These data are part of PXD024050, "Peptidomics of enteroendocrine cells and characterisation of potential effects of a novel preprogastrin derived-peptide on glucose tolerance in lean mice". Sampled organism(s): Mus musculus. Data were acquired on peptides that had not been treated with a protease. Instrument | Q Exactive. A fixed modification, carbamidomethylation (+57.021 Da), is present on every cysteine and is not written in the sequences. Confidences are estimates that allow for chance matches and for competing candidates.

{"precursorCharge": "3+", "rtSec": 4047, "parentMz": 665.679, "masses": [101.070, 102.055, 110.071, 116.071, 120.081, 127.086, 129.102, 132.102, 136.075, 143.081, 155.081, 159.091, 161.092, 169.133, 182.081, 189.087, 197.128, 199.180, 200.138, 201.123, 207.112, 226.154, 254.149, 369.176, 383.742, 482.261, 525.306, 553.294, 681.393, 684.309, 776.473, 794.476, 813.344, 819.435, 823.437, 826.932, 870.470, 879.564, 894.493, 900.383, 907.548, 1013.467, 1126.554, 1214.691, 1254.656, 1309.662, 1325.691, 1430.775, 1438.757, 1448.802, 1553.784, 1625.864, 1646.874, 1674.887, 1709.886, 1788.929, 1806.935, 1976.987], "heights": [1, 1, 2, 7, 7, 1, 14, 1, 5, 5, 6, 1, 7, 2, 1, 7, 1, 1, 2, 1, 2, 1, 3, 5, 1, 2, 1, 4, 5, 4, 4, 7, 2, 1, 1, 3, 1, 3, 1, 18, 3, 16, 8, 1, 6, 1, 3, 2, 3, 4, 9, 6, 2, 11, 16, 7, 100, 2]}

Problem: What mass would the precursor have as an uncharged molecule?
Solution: Applying (m/z − 1.00728) × 3 yields 1994.015 Da.

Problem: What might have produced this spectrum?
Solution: STPGVDLAKILSEMRSQY 99%

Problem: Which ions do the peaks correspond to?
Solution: 1806.935 [y16]; 900.383 [y7]; 1709.886 [y15]; 1013.467 [y8]; 1553.784 [y13]; 1126.554 [y9]; 161.092 [a2]; 1788.929 [y16-H2O]; 189.087 [b2]; 155.081 [int PG]; 1254.656 [y10]; 369.176 [int PGVD]; 136.075 [imm(Y)]; 553.294 [int PGVDLA]; 684.309 [y5]; 1325.691 [y11]; 826.932 [y14(2+)]; 1438.757 [y12]; 254.149 [int PGV]; 482.261 [int PGVDL]; 813.344 [y6]; 200.138 [int AK]; 201.123 [int LS]; 182.081 [y1]; 102.055 [imm(E)]; 127.086 [int PG-CO]; 101.070 [imm(Q)]